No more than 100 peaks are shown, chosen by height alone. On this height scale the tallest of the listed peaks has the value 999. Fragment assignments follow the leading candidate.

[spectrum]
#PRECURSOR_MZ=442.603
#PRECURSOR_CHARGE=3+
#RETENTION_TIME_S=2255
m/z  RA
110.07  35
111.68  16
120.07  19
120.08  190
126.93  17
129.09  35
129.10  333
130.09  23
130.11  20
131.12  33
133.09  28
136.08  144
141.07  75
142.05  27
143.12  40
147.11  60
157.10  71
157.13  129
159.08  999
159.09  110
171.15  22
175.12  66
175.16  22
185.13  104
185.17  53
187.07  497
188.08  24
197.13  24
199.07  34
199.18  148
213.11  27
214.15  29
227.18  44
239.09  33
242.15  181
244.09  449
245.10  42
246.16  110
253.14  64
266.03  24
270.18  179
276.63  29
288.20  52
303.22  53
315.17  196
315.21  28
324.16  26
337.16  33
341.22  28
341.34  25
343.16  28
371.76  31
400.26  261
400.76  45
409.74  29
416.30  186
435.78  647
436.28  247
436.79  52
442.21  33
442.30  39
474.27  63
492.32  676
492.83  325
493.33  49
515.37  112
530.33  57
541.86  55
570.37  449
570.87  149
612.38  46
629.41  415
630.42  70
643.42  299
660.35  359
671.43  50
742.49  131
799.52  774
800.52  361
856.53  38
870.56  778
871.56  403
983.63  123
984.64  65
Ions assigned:
mz,ion
175.12,y1
288.20,y2
416.30,y3
629.41,y5
315.21,y5++
742.49,y6
371.76,y6++
870.56,y7
435.78,y7++
983.63,y8
492.32,y8++
570.37,y9++
187.07,b2
612.38,y5-NH3
159.08,a2
214.15,internal LQ-CO
242.15,internal LQ
341.22,internal QLV
188.08,b2 13C
436.28,y7++ 13C
436.79,y7++ 13C2
492.83,y8++ 13C
493.33,y8++ 13C2
570.87,y9++ 13C
630.42,y5 13C
871.56,y7 13C
Assignment: [+42.0106]-SGRLQLVNKLR, 0.75; something unlisted, 0.25

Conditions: The sample was taken from Homo sapiens. Fragmentation: HCD.